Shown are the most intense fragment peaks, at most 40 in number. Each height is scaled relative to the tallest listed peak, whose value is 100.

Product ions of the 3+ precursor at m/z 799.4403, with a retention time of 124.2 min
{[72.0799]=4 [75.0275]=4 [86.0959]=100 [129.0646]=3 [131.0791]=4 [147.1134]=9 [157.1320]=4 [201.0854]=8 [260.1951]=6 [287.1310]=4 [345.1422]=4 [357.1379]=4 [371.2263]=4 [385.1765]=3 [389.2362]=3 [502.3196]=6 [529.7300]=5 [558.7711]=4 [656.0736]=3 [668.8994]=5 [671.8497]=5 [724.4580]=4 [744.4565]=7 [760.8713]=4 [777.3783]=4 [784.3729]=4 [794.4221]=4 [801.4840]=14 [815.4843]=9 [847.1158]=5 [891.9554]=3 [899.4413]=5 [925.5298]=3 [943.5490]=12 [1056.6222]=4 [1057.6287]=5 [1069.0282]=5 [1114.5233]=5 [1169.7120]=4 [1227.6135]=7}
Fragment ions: 147.1134 -> y1 +K, 260.1951 -> y2 +L, 389.2362 -> y3 +E, 502.3196 -> y4 +L, 744.4565 -> y6 +EI, 815.4843 -> y7 +A, 943.5490 -> y8 +Q, 1056.6222 -> y9 +L, 1169.7120 -> y10 +I, 345.1422 -> b4, 1114.5233 -> b11, 1227.6135 -> b12 +L, 371.2263 -> y3-H2O, 925.5298 -> y8-H2O, 668.8994 -> y12-NH3++, 131.0791 -> a2, 201.0854 -> int(EA), 86.0959 -> immonium L/I
Best match: TGEGIDDLIEALILQAEILELK
Chance of being right: 0.99
PTMs: none
Calculated monoisotopic mass: 2395.3098 Da
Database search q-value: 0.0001
Source protein: Translation initiation factor IF-2 (infB, G4T3D5)
Residues: 517-538
Taxon: Methylotuvimicrobium alcaliphilum
Precursor neutral mass: 2395.299 Da
Stretches of unproven order: T1-G4, I5-A11, E17-I18

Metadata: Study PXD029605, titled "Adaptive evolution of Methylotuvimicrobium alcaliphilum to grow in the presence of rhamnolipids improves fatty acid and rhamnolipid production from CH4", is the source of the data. Material from Methylotuvimicrobium alcaliphilum 20Z was analysed. Experimental condition: material: cells; medium: Pi medium with methane. The protease here was trypsin. Source instrument: 6550 iFunnel Q-TOF LC/MS.